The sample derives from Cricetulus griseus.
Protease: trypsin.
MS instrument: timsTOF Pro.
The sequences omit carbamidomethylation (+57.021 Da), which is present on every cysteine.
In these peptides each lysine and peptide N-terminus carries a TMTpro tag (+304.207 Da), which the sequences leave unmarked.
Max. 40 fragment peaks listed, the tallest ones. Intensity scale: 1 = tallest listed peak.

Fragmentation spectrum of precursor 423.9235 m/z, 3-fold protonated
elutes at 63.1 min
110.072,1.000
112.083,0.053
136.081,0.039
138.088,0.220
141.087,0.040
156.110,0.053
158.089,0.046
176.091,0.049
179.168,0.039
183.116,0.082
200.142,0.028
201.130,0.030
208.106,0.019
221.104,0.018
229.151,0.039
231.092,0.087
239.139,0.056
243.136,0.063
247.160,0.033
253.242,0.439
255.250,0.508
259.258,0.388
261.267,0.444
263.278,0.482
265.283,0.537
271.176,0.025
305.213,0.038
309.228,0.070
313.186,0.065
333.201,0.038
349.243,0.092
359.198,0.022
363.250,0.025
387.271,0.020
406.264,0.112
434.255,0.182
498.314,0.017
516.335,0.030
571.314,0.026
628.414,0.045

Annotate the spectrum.
110.072 -> immonium H, 434.255 -> b1, 406.264 -> a1, 313.186 -> ALQ internal, 628.414 -> y5, 305.213 -> cleaved tag, 571.314 -> b2, 271.176 -> y2-NH3, 387.271 -> y3

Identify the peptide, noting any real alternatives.
- EHALQVLR (strong, 95%)